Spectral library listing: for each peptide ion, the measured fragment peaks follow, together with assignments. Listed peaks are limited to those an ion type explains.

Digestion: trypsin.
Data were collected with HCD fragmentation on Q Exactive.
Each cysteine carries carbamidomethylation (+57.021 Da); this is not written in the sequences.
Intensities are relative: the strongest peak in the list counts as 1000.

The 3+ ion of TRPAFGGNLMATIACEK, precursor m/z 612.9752
  120.081,"158" Imm-F
  129.103,"144" y(1)-H2O
  130.087,"65" y(1)-NH3
  133.043,"53" Imm-C(cam)
  141.102,"64" internal PA-CO
  147.113,"93" y(1)
  169.097,"96" internal PA
  172.072,"56" internal GN
  173.093,"46" internal AT
  175.090,"57" internal MA-CO
  187.144,"144" internal TI-CO
  203.085,"52" internal MA
  215.139,"64" internal TI
  229.094,"59" internal GGN
  232.075,"80" internal AC
  241.130,"214" b(2)-NH3
  268.166,"136" internal ATI-H2O
  276.156,"130" y(2)
  286.121,"54" internal MAT-H2O
  286.176,"78" internal ATI
  290.081,"90" internal CE
  304.132,"49" internal MAT
  315.672,"41" b(6)++
  357.213,"78" internal ATIA
  361.119,"62" internal ACE
  401.205,"93" b(8)++
  419.156,"44" y(3)-NH3
  426.244,"78" b(4)
  436.187,"412" y(3)
  457.747,"163" b(9)++
  507.224,"646" y(4)
  544.250,"67" internal PAFGGN
  545.324,"47" a(5)
  573.315,"123" b(5)
  620.308,"252" y(5)
  687.359,"215" b(7)
  721.355,"367" y(6)
  773.405,"180" a(8)
  774.390,"168" y(7)-H2O
  792.393,"554" y(7)
  801.401,"1000" b(8)
  886.490,"408" a(9)
  905.415,"45" y(8)-H2O
  914.485,"431" b(9)
  923.431,"270" y(8)
  1017.526,"65" a(10)
  1045.526,"76" b(10)
  1199.592,"57" b(12)-H2O
Confidence: 0.99

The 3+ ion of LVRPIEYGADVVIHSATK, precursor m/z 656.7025
  129.102,"1000" y(1)-H2O
  130.086,"328" y(1)-NH3
  136.076,"825" Imm-Y
  147.113,"485" y(1)
  185.165,"173" a(2)
  213.159,"113" b(2)
  369.260,"150" b(3)
  406.229,"223" y(4)
  525.279,"110" y(5)-H2O
  543.291,"317" y(5)
  708.439,"365" b(6)
  755.444,"339" y(7)
  928.529,"194" b(8)
  969.544,"121" y(9)
  1114.596,"576" b(10)
Confidence: 0.98

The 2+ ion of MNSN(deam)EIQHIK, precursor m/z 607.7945
  129.103,"1000" y(1)-H2O
  130.086,"223" y(1)-NH3
  147.113,"326" y(1)
  229.064,"87" b(2)-NH3
  246.090,"173" b(2)
  260.195,"70" y(2)
  379.208,"95" internal IQH
  397.255,"234" y(3)
  507.303,"95" y(4)-H2O
  508.292,"127" y(4)-NH3
  525.317,"97" y(4)
  638.399,"102" y(5)
  767.436,"127" y(6)
  882.472,"111" y(7)
  969.499,"259" y(8)
  1083.552,"86" y(9)
Confidence: 0.99

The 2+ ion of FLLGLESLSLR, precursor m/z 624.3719
  120.081,"1000" Imm-F
  143.118,"43" internal LG-CO
  158.092,"39" y(1)-NH3
  171.113,"78" internal LG
  173.128,"31" internal SL-CO
  175.119,"156" y(1)
  183.114,"20" internal SL-H2O
  199.180,"73" internal LL-CO
  201.124,"60" internal SL
  215.140,"34" internal LE-CO
  227.176,"31" internal LL
  233.165,"844" a(2)
  243.134,"24" internal LE
  261.160,"435" b(2)
  271.177,"26" y(2)-NH3
  284.197,"65" internal LLG
  288.203,"41" y(2)
  300.155,"38" internal GLE
  358.210,"29" y(3)-NH3
  375.237,"55" y(3)
  403.271,"24" a(4)
  431.268,"22" b(4)
  488.319,"67" y(4)
  575.351,"278" y(5)
  686.380,"26" y(6)-H2O
  704.395,"320" y(6)
  817.484,"71" y(7)
  874.499,"740" y(8)
  987.583,"667" y(9)
Confidence: 0.99

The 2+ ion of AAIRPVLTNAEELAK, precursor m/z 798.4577
  129.103,"1000" y(1)-H2O
  130.086,"346" y(1)-NH3
  143.082,"170" b(2)
  147.113,"726" y(1)
  200.139,"167" y(2)-H2O
  201.123,"161" y(2)-NH3
  218.149,"566" y(2)
  259.093,"131" internal EE
  331.234,"328" y(3)
  412.267,"253" b(4)
  460.280,"193" y(4)
  468.789,"108" b(9)++
  504.305,"258" b(10)++
  560.313,"114" b(11)-NH3++
  608.388,"167" b(6)
  721.478,"172" b(7)
  936.574,"168" b(9)
  1007.602,"281" b(10)
  1136.652,"269" b(11)
  1184.661,"157" y(11)
  1265.681,"862" b(12)
  1378.795,"127" b(13)
  1421.824,"182" a(14)
  1449.809,"146" b(14)
Confidence: 0.99